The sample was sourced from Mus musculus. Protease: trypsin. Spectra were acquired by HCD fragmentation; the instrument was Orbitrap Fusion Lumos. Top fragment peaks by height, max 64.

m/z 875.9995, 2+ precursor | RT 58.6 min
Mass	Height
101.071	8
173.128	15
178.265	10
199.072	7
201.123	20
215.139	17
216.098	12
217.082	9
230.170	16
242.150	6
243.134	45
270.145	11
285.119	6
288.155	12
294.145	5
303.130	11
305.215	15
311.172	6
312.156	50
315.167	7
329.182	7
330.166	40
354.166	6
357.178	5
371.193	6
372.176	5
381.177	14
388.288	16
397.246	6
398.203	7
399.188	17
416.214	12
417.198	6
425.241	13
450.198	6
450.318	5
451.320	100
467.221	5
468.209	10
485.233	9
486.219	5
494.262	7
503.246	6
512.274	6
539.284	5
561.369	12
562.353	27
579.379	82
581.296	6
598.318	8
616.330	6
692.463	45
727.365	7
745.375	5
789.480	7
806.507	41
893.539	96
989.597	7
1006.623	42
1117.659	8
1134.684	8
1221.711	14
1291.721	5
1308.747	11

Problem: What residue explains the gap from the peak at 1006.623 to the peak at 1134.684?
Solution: Gap: 128.061 | Match: glutamine (Q) | Residue mass: 128.059

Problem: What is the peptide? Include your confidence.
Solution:
  IESLSSQLSNLQK(+304.21) - firm

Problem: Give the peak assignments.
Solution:
immonium Q: 101.071
internal SL-CO: 173.128
internal ES-H2O: 199.072
internal SL: 201.123
a2: 215.139
internal SQ: 216.098
internal ES: 217.082
internal QL: 242.150
b2: 243.134
internal SLS-H2O: 270.145
internal SSQ-H2O: 285.119
internal SLS: 288.155
internal SSQ: 303.130
tag ion: 305.215
internal SQL-H2O: 311.172
b3-H2O: 312.156
internal LSN: 315.167
internal SQL: 329.182
b3: 330.166
internal LSSQ: 416.214
internal ESLS: 417.198
b4-H2O: 425.241
y1: 451.320
b5-H2O: 512.274
y2-H2O: 561.369
y2-NH3: 562.353
y2: 579.379
y3: 692.463
b7-H2O: 727.365
b7: 745.375
y4-NH3: 789.480
y4: 806.507
y5: 893.539
y6-NH3: 989.597
y6: 1006.623
y7-NH3: 1117.659
y7: 1134.684
y8: 1221.711
y9-NH3: 1291.721
y9: 1308.747

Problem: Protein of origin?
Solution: Lamin-B1 (Lmnb1, P14733), residues 301 to 313.